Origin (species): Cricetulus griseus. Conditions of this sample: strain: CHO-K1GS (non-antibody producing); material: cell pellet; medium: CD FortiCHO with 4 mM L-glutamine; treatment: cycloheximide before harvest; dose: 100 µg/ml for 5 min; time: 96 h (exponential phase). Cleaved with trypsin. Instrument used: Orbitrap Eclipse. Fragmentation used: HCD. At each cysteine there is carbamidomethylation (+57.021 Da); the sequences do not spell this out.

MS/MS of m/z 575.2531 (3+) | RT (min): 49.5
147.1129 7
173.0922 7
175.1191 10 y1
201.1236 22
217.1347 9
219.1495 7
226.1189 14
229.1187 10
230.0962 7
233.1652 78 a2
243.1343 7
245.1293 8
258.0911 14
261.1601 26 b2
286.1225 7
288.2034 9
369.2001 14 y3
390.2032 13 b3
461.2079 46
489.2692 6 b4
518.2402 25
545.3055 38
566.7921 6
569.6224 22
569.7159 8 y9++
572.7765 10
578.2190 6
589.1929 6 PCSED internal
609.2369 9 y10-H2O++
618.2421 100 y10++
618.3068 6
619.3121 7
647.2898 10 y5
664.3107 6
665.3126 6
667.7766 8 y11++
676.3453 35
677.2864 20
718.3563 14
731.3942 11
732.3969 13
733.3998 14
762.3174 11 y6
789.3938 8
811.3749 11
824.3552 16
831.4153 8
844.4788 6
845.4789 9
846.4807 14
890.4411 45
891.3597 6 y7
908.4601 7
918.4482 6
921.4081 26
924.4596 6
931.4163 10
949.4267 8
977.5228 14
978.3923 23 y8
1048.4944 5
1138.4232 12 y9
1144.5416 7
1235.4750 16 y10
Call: FIEVPCSEDYDGHR
Probability: 0.99
PTMs: only the fixed ones
Molecular formula: C74H106N20O26S
Calculated monoisotopic mass: 1722.7308 Da
Mass error: +3.9 ppm
Share of listed intensity explained: 36%
Backbone bonds with an ion: 10 of 13
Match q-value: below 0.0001
Protein: 2-oxoglutarate and iron-dependent oxygenase domain-containing protein 3 isoform X1 (Ogfod3, A0A9J7GA71)
Protein positions: 81-94
Neutral mass: 1722.737 Da
Residues whose order the peaks leave open: F1-I2, Y10-D11, G12-H13